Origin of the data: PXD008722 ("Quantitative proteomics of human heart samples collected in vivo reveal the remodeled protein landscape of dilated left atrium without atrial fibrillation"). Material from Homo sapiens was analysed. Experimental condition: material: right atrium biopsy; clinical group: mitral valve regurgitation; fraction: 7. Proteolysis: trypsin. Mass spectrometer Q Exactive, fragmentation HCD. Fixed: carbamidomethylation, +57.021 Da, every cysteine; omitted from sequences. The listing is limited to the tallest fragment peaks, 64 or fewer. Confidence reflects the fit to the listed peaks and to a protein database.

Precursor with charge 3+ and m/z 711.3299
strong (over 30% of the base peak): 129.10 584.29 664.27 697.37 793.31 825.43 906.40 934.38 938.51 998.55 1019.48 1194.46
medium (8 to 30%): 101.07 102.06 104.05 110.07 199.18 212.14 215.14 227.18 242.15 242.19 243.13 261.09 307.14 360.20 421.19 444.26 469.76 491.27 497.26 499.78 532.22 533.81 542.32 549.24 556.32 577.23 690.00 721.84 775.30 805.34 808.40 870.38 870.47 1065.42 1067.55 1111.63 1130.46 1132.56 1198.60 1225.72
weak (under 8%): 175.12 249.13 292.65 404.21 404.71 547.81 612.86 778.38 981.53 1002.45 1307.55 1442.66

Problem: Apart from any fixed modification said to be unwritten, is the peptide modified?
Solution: Yes. Mods: oxidation on M2 and deamidation on N7.

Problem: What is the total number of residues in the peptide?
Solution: The peptide is 18 residues long.

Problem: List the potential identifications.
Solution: KM(ox)EGDLN(deam)EMEIQLSHANR
Match probability: 99%

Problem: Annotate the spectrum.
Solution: 175.12 y1 +R, 360.20 y3 +AN, 497.26 y4 +H, 249.13 y4 2+, 584.29 y5 +S, 292.65 y5 2+, 697.37 y6 +L, 825.43 y7 +Q, 938.51 y8 +I, 469.76 y8 2+, 1067.55 y9 +E, 1198.60 y10 +M, 1442.66 y12 +N(deam)E, 721.84 y12 2+, 778.38 y13 2+ +L, 1002.45 y17 2+, 577.23 b5, 805.34 b7 +LN(deam), 934.38 b8 +E, 1065.42 b9 +M, 1194.46 b10 +E, 1307.55 b11 +I, 808.40 y7-NH3, 404.21 y7-H2O 2+, 404.71 y7-NH3 2+, 212.14 b2-CH4SO, 870.38 b8-CH4SO, 1130.46 b10-CH4SO, 690.00 parent-CH4SO 3+, 215.14 int(EI-CO), 242.15 int(IQ), 243.13 int(EI), 261.09 int(EM), 101.07 Imm-Q, 102.06 Imm-E, 104.05 Imm-M, 110.07 Imm-H

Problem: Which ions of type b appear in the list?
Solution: b5, b7, b8, b9, b10 and b11.

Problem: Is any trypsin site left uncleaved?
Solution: Yes, 1; the enzyme did not cut after K1.